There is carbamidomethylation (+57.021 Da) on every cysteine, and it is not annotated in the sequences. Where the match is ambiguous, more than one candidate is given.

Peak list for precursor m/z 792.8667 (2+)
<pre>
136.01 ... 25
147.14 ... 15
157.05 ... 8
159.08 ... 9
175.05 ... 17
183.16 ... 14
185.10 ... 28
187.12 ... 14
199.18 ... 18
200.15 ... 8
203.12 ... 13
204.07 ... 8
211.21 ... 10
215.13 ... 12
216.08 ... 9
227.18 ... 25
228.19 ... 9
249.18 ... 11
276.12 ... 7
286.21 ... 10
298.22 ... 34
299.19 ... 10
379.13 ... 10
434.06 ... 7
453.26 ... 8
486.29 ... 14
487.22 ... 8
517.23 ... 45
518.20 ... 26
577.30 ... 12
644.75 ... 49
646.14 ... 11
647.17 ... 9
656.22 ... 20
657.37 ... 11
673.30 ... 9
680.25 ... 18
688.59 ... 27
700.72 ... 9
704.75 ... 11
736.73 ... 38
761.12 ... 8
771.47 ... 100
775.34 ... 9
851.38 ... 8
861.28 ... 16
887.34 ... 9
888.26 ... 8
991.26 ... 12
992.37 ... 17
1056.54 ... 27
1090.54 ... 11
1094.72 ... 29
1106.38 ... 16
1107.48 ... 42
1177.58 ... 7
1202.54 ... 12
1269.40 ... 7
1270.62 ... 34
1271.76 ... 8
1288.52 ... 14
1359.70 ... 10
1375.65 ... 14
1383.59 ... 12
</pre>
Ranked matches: {"TTLYDMDVEPSWK": "99%"}
Intensity explained: 21% | Bonds covered: 7 of 12 | Protein match: Mitogen-activated protein kinase-binding protein 1 (MAPKBP1, O60336) | Taxon: Homo sapiens | Precursor neutral mass: 1583.719 Da | Residues the ladder does not order: M6-V8, P10-W12
Peak annotations: {"517.23": "y4", "298.22": "b3-H2O", "185.10": "b2-H2O", "136.01": "imm(Y)", "175.05": "a2", "1106.38": "y9", "147.14": "y1", "203.12": "b2", "991.26": "y8", "646.14": "y5", "159.08": "imm(W)", "1269.40": "y10"}

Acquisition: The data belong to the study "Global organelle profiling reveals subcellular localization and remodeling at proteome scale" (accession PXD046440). Species in the dataset: Homo sapiens and Human coronavirus OC43. Experimental condition: strain: HEK293; material: cells. Peptides were generated by digestion with trypsin. The instrument was Orbitrap Fusion Lumos, and the fragmentation method was HCD. MS2 resolution: low (0.5 m/z tolerance).